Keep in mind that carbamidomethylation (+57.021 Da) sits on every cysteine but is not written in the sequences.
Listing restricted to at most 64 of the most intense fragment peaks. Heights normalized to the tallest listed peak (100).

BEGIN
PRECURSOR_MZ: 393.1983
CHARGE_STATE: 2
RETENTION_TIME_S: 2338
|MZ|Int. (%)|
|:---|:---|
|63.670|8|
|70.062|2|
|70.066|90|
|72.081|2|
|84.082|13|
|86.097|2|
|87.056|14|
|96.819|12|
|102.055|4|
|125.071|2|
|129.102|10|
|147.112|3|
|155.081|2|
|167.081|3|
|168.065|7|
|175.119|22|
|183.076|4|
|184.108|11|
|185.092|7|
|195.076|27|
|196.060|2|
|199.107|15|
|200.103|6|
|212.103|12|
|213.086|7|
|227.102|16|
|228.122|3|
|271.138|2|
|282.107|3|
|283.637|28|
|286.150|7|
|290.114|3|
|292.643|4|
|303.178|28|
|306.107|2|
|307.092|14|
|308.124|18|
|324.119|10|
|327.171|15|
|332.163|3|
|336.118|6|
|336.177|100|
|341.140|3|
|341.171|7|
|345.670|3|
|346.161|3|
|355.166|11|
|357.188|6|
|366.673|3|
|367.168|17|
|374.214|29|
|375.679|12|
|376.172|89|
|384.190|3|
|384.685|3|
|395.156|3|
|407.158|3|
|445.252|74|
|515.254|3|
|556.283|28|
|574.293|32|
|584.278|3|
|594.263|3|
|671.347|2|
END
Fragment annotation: 175.119 is y1 +R, 303.178 is y2 +Q, 374.214 is y3 +A, 445.252 is y4 +A, 574.293 is y5 +E, 671.347 is y6 +P, 336.177 is y6 2+, 212.103 is b2 +NP, 286.150 is y2-NH3, 357.188 is y3-NH3, 556.283 is y5-H2O, 327.171 is y6-H2O 2+, 195.076 is b2-NH3, 324.119 is b3-NH3, 395.156 is b4-NH3, 87.056 is a1, 184.108 is a2, 384.190 is p-H2O 2+, 384.685 is p-NH3 2+, 199.107 is PE-CO internal, 200.103 is AQ internal, 227.102 is PE internal, 271.138 is AAQ internal, 70.066 is imm. P, 102.055 is imm. E
Interpretation: NPEAAQR (confident, 99%)
Formula: C31H52N12O12 | Precursor mass error: -0.9 ppm | Explained intensity: 63% | Backbone bonds with an ion: 6 of 6 | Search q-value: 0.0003 | Neutral mass: 784.382 Da | Stretches of unproven order: none

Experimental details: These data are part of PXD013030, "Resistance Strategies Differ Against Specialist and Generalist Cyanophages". Proteins were proteolysed with trypsin. Instrument = Q Exactive; fragmentation = HCD.